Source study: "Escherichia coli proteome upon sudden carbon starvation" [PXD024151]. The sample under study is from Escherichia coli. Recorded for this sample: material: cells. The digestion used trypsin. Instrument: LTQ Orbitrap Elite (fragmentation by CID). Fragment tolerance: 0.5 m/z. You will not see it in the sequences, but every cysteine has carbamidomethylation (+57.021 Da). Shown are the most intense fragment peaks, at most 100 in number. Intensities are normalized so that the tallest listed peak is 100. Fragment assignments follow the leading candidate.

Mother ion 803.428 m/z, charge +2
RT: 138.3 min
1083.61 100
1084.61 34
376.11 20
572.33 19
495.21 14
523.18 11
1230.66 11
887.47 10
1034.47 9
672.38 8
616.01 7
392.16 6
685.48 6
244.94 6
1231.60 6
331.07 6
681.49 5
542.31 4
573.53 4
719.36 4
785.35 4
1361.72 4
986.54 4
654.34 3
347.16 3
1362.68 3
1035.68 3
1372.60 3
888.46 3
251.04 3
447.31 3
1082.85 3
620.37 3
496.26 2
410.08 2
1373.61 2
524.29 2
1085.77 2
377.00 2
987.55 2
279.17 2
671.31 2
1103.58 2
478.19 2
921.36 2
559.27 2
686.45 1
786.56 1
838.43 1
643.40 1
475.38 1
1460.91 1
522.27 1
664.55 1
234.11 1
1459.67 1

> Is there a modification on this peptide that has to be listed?
No modification to report.

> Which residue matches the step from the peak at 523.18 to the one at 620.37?
Between the peaks lies a gap of 97.19, matching proline (P), for which the residue mass is 97.05.

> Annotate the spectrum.
1083.61  y10
1084.61  y10 M+1
376.11  b3
572.33  y5
495.21  a4
523.18  b4
1230.66  y11
887.47  y8
1034.47  b9
672.38  y12-H2O^2
616.01  y11^2
685.48  y6
681.49  y12^2
542.31  y10^2
573.53  y5 M+1
719.36  b6
1361.72  y12
986.54  y9
347.16  y3
1362.68  y12 M+1
1372.60  b12
888.46  y8 M+1
620.37  b5
1373.61  b12 M+1
524.29  b4 M+1
377.00  b3 M+1
987.55  y9 M+1
686.45  y6 M+1
234.11  y2

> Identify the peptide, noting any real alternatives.
MLMFPVSDLPQLSK
Est. probability: 99%

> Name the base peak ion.
The peak at m/z 1083.61 is assigned to y10, which represents the last 10 residues (PVSDLPQLSK), charge 1+.